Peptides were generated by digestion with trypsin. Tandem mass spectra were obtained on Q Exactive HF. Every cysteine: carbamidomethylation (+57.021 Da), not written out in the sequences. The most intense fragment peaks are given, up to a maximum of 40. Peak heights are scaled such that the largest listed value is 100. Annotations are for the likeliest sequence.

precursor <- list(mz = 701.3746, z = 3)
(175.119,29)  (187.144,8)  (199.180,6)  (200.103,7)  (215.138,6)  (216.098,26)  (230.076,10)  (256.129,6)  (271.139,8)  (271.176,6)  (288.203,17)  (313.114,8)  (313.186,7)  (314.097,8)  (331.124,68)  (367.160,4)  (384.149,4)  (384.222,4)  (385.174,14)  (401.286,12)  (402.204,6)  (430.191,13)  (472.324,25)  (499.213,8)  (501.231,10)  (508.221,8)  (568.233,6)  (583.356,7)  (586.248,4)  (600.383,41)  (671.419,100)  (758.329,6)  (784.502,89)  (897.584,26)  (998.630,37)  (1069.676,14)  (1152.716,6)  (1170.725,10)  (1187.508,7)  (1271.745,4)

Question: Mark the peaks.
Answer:
- y_1, 175.119
- int(TL-CO), 187.144
- int(AQ), 200.103
- int(TL), 215.138
- b_2, 216.098
- int(ND), 230.076
- int(AQA), 271.139
- y_2-NH3, 271.176
- y_2, 288.203
- b_3-H2O, 313.114
- int(LAQ), 313.186
- b_3-NH3, 314.097
- b_3, 331.124
- int(LAQA), 384.222
- y_3, 401.286
- b_4, 430.191
- y_4, 472.324
- b_5, 501.231
- y_5-NH3, 583.356
- y_5, 600.383
- y_6, 671.419
- y_7, 784.502
- y_8, 897.584
- y_9, 998.630
- y_10, 1069.676
- y_11-H2O, 1152.716
- y_11, 1170.725
- b_13-H2O, 1187.508

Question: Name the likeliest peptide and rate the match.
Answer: {"TNDVAGDGTTTATLLAQAIIR": "almost certain, 99%"}

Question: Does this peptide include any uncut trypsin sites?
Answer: No missed cleavages.

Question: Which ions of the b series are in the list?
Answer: b2, b3, b4 and b5.

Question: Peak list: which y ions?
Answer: y1, y2, y3, y4, y5, y6, y7, y8, y9, y10 and y11.

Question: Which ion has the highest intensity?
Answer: mz=671.419; ion=y_6; description=the last 6 residues (AQAIIR), charge 1+